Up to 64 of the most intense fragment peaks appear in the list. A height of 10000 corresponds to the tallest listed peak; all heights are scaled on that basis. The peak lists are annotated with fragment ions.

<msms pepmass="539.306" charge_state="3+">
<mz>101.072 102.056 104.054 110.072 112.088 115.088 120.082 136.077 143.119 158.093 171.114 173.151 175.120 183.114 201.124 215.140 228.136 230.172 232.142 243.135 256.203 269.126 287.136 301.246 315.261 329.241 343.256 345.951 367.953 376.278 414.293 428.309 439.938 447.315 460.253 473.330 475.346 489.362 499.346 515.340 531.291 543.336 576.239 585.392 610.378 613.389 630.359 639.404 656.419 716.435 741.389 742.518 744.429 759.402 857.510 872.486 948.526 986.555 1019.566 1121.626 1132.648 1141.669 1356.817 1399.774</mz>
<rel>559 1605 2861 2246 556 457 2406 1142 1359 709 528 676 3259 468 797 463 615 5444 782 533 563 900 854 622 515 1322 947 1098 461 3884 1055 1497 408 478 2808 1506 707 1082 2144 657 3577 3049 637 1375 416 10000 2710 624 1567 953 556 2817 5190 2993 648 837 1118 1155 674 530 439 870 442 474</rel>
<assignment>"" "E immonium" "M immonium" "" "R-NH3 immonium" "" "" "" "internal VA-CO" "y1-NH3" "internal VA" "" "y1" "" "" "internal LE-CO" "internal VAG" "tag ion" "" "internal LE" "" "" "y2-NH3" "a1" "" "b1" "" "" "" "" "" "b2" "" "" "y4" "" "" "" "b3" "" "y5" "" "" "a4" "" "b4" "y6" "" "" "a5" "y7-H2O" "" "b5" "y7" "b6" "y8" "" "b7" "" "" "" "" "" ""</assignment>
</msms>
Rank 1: (+229.16)-VVANMLEVAGVER [high, 99%]
Modifications: a TMT 6/10/11-plex tag on the N-terminus | Bond coverage: 10 of 12 | Source protein: Ribose-phosphate pyrophosphokinase (prsA, Q0KEP8) | Residues the ladder does not order: G10-E12

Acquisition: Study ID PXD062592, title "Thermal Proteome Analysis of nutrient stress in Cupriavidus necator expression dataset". Derived from Cupriavidus necator H16. The digesting enzyme was trypsin. Instrument used: Q Exactive. These are deconvoluted peaks, so an ion of higher charge, the precursor included, can appear at its 1+ m/z.